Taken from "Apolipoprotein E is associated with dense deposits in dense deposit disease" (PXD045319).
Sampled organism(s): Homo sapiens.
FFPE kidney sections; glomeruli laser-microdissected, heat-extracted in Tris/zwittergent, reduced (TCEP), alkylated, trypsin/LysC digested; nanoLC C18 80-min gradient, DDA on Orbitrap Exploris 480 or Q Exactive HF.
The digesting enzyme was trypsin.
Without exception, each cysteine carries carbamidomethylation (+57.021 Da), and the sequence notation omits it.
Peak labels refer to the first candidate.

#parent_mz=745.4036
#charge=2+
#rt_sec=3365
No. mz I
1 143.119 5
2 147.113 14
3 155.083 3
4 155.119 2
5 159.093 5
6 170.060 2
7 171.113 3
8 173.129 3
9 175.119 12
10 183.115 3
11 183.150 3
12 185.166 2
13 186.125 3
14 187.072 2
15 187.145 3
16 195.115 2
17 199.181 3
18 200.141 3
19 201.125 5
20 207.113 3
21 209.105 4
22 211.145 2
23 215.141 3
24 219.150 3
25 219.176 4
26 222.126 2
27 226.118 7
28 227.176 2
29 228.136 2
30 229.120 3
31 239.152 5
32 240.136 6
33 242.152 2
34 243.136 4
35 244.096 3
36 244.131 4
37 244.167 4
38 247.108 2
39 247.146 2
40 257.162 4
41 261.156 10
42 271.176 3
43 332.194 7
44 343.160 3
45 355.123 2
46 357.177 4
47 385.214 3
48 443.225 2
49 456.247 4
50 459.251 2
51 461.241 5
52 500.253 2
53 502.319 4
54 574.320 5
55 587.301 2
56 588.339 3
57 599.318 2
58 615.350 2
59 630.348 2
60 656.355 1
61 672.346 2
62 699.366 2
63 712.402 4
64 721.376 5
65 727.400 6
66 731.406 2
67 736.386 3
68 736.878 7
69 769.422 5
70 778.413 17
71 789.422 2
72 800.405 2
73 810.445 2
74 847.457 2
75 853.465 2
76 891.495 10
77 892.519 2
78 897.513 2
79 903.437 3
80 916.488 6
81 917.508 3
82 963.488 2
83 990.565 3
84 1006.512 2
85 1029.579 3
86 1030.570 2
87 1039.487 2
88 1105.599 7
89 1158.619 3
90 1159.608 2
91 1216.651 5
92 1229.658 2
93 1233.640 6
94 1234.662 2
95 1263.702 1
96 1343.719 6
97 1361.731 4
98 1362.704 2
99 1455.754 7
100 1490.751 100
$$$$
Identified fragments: 147.113 -> y1 | 239.152 -> b2-H2O | 240.136 -> b2-NH3 | 244.131 -> y2-NH3 | 257.162 -> b2 | 261.156 -> y2 | 332.194 -> y3 | 343.160 -> internal QDV | 443.225 -> y4-H2O | 456.247 -> internal QDVL | 461.241 -> y4 | 500.253 -> b4 | 574.320 -> y5 | 599.318 -> b5 | 672.346 -> b12(2+) | 712.402 -> b6 | 769.422 -> b7 | 778.413 -> y7 | 891.495 -> y8 | 916.488 -> b8 | 990.565 -> y9 | 1029.579 -> b9 | 1105.599 -> y10 | 1158.619 -> b10 | 1229.658 -> b11 | 1233.640 -> y11
ID: KQQDVLGFLEANK
Match probability: 99%
PTMs: none | Elemental formula: C66H108N18O21 | Precursor mass error: -0.7 ppm | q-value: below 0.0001 | Protein match: Adapter SH3BGRL (SH3BGRL, O75368) | Residues the ladder does not order: K1-Q2